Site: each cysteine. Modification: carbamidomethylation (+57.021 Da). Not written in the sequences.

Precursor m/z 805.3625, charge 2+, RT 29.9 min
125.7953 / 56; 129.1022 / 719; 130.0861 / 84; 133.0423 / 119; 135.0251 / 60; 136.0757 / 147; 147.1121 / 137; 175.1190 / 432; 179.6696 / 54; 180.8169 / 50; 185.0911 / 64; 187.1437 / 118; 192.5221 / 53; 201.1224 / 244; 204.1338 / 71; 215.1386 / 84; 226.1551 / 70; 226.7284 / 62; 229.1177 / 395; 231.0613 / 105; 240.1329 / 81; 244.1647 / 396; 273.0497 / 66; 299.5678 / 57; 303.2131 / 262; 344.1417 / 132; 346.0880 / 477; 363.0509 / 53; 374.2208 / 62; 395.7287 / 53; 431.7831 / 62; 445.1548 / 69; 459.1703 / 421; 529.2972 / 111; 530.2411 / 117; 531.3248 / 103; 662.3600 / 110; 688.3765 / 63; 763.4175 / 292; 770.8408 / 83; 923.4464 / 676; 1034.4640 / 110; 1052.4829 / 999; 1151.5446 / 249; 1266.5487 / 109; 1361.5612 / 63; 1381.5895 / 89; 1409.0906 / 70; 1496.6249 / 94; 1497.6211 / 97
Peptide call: IDDDVECTMVEKR
Assignment confidence: 0.99
Lower-ranked matches: none
Chemical formula: C64H108N18O26S2
Calculated mass: 1608.7124 Da
Explained intensity: 63%
Bonds covered: 11 of 12
Protein: Protein kinase C delta type (PRKCD, Q05655)
Position in protein: 387-399
Species: Homo sapiens
Stretches of unproven order: V10-E11
Identified fragments:
133.0423 → imm. C(cam)
175.1190 → y(1)
201.1224 → a(2)
229.1177 → b(2)
231.0613 → internal-DD
303.2131 → y(2)
344.1417 → b(3)
346.0880 → internal-DDD
445.1548 → internal-DDDV
459.1703 → b(4)
531.3248 → y(4)
662.3600 → y(5)
763.4175 → y(6)
923.4464 → y(7)
1034.4640 → y(8)-H2O
1052.4829 → y(8)
1151.5446 → y(9)
1381.5895 → y(11)
1496.6249 → y(12)
1497.6211 → y(12) isotope

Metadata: The sample originates from Homo sapiens. Which fragmentation method? HCD.